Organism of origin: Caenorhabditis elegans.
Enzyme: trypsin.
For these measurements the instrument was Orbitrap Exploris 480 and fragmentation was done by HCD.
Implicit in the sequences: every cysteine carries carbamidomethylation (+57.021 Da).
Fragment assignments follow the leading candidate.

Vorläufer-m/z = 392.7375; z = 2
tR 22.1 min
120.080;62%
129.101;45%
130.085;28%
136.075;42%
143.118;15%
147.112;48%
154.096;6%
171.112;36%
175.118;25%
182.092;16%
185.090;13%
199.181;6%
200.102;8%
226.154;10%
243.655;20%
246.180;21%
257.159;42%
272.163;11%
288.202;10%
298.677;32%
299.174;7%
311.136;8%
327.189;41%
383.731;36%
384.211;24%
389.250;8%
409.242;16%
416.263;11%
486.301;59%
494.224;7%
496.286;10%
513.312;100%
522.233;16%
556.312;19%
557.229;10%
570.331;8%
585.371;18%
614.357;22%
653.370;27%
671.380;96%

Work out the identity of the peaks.
513.312: y4 | 671.380: y6 | 257.159: y4++ | 327.189: y6-H2O++ | 383.731: precursor-H2O++ | 171.112: b2 | 298.677: y5-H2O++ | 653.370: y6-H2O | 175.118: y1 | 614.357: y5 | 143.118: a2 | 272.163: b3 | 416.263: y3 | 496.286: y4-NH3 | 288.202: y2

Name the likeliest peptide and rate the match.
IGTPQLR, near certain, 99%

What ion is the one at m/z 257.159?
Peak m/z 257.159 -> y4++: the last 4 residues (PQLR), charge 2+.